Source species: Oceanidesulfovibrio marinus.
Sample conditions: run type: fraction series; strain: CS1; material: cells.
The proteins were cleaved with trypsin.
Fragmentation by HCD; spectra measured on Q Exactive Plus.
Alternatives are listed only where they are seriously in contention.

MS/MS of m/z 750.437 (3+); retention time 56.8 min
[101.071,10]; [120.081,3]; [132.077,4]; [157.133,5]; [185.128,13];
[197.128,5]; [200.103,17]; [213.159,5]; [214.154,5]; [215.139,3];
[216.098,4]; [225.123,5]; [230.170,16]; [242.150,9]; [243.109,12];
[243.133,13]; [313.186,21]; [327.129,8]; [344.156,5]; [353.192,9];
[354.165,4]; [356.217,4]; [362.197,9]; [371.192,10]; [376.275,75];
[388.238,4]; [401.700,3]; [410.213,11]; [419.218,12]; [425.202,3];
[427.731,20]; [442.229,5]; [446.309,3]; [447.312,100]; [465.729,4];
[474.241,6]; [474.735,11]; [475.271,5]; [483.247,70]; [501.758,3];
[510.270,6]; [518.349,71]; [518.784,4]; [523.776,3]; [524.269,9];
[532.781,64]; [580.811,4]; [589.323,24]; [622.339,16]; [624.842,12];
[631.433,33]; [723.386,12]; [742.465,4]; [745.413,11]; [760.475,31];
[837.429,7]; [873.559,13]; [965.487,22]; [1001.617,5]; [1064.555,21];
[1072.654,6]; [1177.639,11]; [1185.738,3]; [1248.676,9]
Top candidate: (+229.16)-SASFTNQVLAQLELAAK(+229.16) [0.99]
Mods: a TMT 6/10/11-plex tag on the N-terminus and a TMT 6/10/11-plex tag on K17
Theoretical neutral mass: 2248.2833 Da
Share of listed intensity explained: 65%
Species: Oceanidesulfovibrio marinus
Measured neutral mass: 2248.289 Da
Peptide ends: one end was not made by the enzyme
Ions assigned: Imm-Q at 101.071; Imm-F at 120.081; internal LA-28 at 157.133; internal LA at 185.128; internal AQ at 200.103; internal VL at 213.159; internal QL-28 at 214.154; internal LE-28 at 215.139; internal TN at 216.098; internal LE-18 at 225.123; whole tag at 230.170; internal QL at 242.150; internal NQ at 243.109; internal LE at 243.133; internal LAQ at 313.186; internal TNQ at 344.156; internal LEL at 356.217; internal QLE at 371.192; y1 at 376.275; b2 at 388.238; internal AQLE at 442.229; y2 at 447.312; b3 at 475.271; y3 at 518.349; b4 at 622.339; y4 at 631.433; b5 at 723.386; y5-18 at 742.465; y5 at 760.475; b6 at 837.429; y6 at 873.559; b7 at 965.487; y7 at 1001.617; b8 at 1064.555; y8 at 1072.654; b9 at 1177.639; y9 at 1185.738; b10 at 1248.676